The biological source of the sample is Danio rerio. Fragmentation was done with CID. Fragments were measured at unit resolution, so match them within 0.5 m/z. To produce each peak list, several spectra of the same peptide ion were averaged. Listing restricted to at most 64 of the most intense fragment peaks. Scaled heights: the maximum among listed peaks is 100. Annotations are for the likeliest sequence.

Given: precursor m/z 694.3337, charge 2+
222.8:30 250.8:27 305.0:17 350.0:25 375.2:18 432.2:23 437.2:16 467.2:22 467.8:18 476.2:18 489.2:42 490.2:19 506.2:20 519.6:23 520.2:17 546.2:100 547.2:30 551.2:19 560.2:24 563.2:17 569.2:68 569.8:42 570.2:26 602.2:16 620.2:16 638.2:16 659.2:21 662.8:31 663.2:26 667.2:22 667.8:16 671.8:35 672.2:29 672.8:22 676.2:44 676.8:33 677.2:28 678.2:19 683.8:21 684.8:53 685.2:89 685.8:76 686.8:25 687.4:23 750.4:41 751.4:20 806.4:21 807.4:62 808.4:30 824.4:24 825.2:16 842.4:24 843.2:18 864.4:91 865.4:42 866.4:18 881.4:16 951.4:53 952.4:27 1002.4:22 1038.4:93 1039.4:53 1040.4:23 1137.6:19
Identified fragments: 375.2 = y3 +SLR | 432.2 = y4 +G | 489.2 = y5 +G | 546.2 = y6 +G | 750.4 = y8 +GF | 807.4 = y9 +G | 864.4 = y10 +G | 951.4 = y11 +S | 476.2 = y11(2+) | 1038.4 = y12 +S | 1137.6 = y13 +V | 569.2 = y13(2+) | 350.0 = b3 +SYV | 437.2 = b4 +S | 638.2 = b7 +SGG | 842.4 = b9 +GF | 506.2 = b5-18 | 563.2 = b6-18 | 620.2 = b7-18 | 881.4 = b10-18 | 667.2 = a8 | 685.2 = precursor-18(2+) | 547.2 = y6 isotope | 751.4 = y8 isotope | 808.4 = y9 isotope | 865.4 = y10 isotope | 952.4 = y11 isotope | 1039.4 = y12 isotope
Putative peptide: SYVSSGGGFGGGSLR - 99%
Intensity explained: 54%
Bonds covered: 10 of 14
Order taken from the database: S1-Y2, G8-F9, S13-R15